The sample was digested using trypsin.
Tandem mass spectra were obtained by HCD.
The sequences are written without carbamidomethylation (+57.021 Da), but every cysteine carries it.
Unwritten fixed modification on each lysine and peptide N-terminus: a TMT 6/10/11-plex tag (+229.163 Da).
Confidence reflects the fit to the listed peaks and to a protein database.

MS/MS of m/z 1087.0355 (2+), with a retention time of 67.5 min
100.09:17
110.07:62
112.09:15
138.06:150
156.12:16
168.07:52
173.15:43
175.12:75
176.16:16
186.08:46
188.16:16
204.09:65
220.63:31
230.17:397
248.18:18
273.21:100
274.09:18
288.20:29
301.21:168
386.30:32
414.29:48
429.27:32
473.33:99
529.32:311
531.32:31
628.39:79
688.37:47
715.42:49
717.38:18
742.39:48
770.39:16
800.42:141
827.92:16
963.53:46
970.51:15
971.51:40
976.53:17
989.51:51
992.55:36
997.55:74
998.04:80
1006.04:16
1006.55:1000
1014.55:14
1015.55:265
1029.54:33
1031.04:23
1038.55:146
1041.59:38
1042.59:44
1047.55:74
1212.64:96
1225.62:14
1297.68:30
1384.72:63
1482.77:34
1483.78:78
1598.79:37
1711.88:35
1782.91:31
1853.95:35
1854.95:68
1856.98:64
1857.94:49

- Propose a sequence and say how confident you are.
  ALDVSAS[Phospho]DEEM[Oxidation]ARPK
Certainty: fairly high, 95%

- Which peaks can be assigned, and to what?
  230.17 = whole tag, 529.32 = b3, 301.21 = b1, 273.21 = a1, 473.33 = y2, 628.39 = b4, 715.42 = b5, 414.29 = b2, 1042.59 = y7-CH4SO isotope, 1041.59 = y7-CH4SO, 386.30 = a2, 970.51 = b8-H3PO4, 112.09 = immonium R-NH3

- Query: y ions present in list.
  y2.

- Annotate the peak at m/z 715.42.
  Ion b5 is the peak at m/z 715.42: the first 5 residues (ALDVS), charge 1+.